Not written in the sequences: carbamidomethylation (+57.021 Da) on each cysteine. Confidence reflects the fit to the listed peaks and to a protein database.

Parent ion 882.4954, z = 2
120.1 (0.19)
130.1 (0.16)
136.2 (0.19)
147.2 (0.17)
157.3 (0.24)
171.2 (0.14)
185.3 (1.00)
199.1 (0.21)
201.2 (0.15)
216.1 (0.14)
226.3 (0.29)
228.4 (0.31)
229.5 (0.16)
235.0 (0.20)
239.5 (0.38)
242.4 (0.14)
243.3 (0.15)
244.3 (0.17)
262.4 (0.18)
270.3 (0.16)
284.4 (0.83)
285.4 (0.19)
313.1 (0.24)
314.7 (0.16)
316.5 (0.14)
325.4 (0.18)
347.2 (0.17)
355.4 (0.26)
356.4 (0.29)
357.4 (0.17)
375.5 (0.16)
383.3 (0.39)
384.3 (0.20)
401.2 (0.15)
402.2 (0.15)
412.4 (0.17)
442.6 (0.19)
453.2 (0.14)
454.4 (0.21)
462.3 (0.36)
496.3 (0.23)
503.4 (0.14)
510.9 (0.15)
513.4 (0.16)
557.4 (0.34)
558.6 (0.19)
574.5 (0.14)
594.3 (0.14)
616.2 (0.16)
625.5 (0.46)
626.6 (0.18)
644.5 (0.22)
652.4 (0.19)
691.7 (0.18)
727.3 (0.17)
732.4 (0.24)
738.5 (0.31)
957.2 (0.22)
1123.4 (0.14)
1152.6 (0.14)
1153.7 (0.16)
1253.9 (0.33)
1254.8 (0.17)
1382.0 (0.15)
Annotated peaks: y1 +K at 147.2 | y2 +D at 262.4 | y3 +L at 375.5 | y4 +S at 462.3 | y5 +Y at 625.5 | y6 +L at 738.5 | y10 at 1152.6 | y11 +T at 1253.9 | y12 +Q at 1382.0 | y12^2 at 691.7 | b2 +IA at 185.3 | b3 +V at 284.4 | b4 +V at 383.3 | y1-NH3 at 130.1 | y2-H2O at 244.3 | a2 at 157.3 | a4 at 355.4 | imm Y at 136.2 | y5 iso1 at 626.6 | y11 iso1 at 1254.8
Top candidate: IAVVQTTDVVLYSLDK [99%]
Calculated mass: 1762.9717 Da
Error: +2.6 ppm
Bonds covered: 11 of 15
Precursor neutral mass: 1762.976 Da
Residues whose order the peaks leave open: I1-A2, T7-V10

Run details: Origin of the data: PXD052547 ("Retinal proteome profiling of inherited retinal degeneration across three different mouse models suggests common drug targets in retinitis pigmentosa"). Origin (species): Mus musculus. The sample: material: retina; genotype: RhoP23H/WT heterozygous; health: retinitis pigmentosa model (autosomal dominant). The enzyme used for digestion was trypsin. Data were collected with HCD fragmentation on Orbitrap Fusion Lumos. Fragments were measured at unit resolution, so match them within 0.5 m/z.